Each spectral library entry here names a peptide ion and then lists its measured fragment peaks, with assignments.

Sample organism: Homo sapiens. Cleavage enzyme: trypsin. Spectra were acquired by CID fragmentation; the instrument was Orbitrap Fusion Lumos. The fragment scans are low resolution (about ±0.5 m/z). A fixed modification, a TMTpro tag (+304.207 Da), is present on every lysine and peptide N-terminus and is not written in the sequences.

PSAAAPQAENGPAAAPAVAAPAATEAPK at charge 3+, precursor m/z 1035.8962
410.30 12
451.35 19 y1+
541.30 11
545.08 12 y8++
548.46 81 y2+
549.45 12 y2+ isotope
619.43 36 y3+
649.88 16
702.44 44 b5+
725.17 10
748.57 13 y4+
749.70 32 y13++
761.17 10
769.66 31 b14++
796.42 14
805.10 62 b15++
849.49 15 y5+
879.61 11
881.63 11
928.67 11
938.45 15 b18++
939.12 12
950.57 22
973.93 19 b19++
974.68 19
978.65 11
995.50 12
998.59 12 b8+
1000.73 12 b20-H2O++
1001.67 10
1003.84 18
1004.55 12
1009.81 55 b20++
1014.88 13
1018.21 30
1019.22 16
1024.13 11
1027.36 11
1088.63 100 y8+
1089.62 38 y8+ isotope
1090.68 11
1093.79 11 b22++
1127.57 13 b9+
1159.68 26 y9+
1160.69 13 y9+ isotope
1190.72 18
1230.69 23 y10+
1235.08 10
1235.74 15
1241.66 12 b10+
1270.93 18
1279.93 57 b26++
1280.78 15
1298.69 14 b11+
1497.84 44 y13+
1498.80 19 y13+ isotope
1537.78 29 b14+
1538.76 24 b14+ isotope
1568.89 11 y14+
1608.77 78 b15+
1609.81 46 b15+ isotope
1610.84 11
1875.91 11 b18+
1947.01 10 b19+
Conf.: very strong

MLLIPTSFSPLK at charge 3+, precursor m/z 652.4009
331.40 31 y3++
374.88 17 y4++
415.29 7
451.40 50 y1+
452.37 11 y1+ isotope
473.46 6
487.42 6 b6++
502.32 9
512.86 15
520.27 33
521.73 23
522.46 6
530.95 8 b7++
546.49 8 y2-H2O+
564.50 19 y2+
565.40 8 y2+ isotope
573.18 6
582.08 32 y8-H2O++
583.94 9
586.46 6
587.46 19
589.96 8
590.89 30 y8++
591.49 12
593.80 10
595.66 79 b8-H2O++
596.60 7
604.54 11 b8++
607.97 8
617.47 10
619.56 6
624.33 6
625.39 6
629.65 6
631.45 11
633.38 7
634.28 21
635.29 9
636.46 11
637.54 9
638.95 14
640.65 52
643.62 21
660.58 7
661.50 81 y3+
662.52 25
687.51 7 b10-H2O++
696.39 6 b10++
697.14 8
721.64 6
728.35 7
744.03 5 b11-H2O++
748.52 32 y4+
749.53 9 y4+ isotope
753.22 22 b11++
774.48 6
775.53 100 b4+
776.52 21 b4+ isotope
912.15 7
973.63 6 b6+
1060.64 6 b7+
1207.69 7 b8+
1294.74 14 b9+
1295.71 6 b9+ isotope
Conf.: very strong

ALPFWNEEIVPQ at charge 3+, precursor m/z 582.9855
244.17 87 y2+
245.17 7
293.86 6
343.23 9 y3+
395.49 7
451.38 19
452.41 8
460.39 23 b5++
481.21 8
489.39 30 b2+
490.36 6 b2+ isotope
499.38 6
508.52 6
509.47 15
517.59 19 b6++
525.85 8
526.89 5
548.35 9
549.59 5
552.45 6
556.64 6
559.37 6
560.64 7
564.40 7
565.29 19
566.37 8
567.42 10 y5-H2O+
571.06 10
571.99 15
573.04 7
574.13 34
575.00 6
609.26 9
621.30 6
627.03 9
637.60 8 b8-H2O++
639.78 6
646.52 44 b8++
664.52 7
674.33 6
675.33 5
688.85 6
694.58 29
696.42 6 y6-H2O+
697.14 6
702.93 95 b9++
703.62 41
708.05 8
714.33 10 y6+
723.93 6
725.91 5
732.62 6
733.46 43 b4+
734.50 10 b4+ isotope
743.34 5
744.12 48
752.47 100 b10++
753.09 45
754.23 5
756.60 7
762.02 5
771.30 7
828.48 9 y7+
919.59 12 b5+
Conf.: very strong

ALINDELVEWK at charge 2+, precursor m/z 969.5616
376.29 28 b1+
451.33 64 y1+
637.45 50 y2+
638.44 29
678.07 28
766.46 38 y3+
831.45 65 b5+
832.70 40
865.46 31 y4+
866.50 28
895.50 38
904.58 55
920.73 30
928.80 38
930.37 34
937.06 56
938.26 33
941.00 41
945.73 100
946.88 38
948.90 75
950.04 42
951.05 47
952.34 53
953.86 63
954.78 50
955.56 45
956.63 34
958.13 49
959.31 74
960.76 45 precursor-H2O++
961.52 66
1010.67 38
1030.94 32
1073.56 40 b7+
1074.63 36
1075.69 35
1099.79 27
1100.97 37
1107.52 39 y6+
1108.60 45
1128.25 27
1130.85 33
1169.19 29
1172.61 37 b8+
1173.64 100
1177.09 29
1239.73 51
1241.11 64
1241.93 34
1244.92 27
1302.79 70
1336.74 45 y8+
1337.67 41 y8+ isotope
1376.85 36
1449.81 27 y9+
1450.72 40
1488.79 29
1563.85 33
1778.97 37
1782.03 39
1783.01 42
1784.00 73
1784.93 42
Conf.: very strong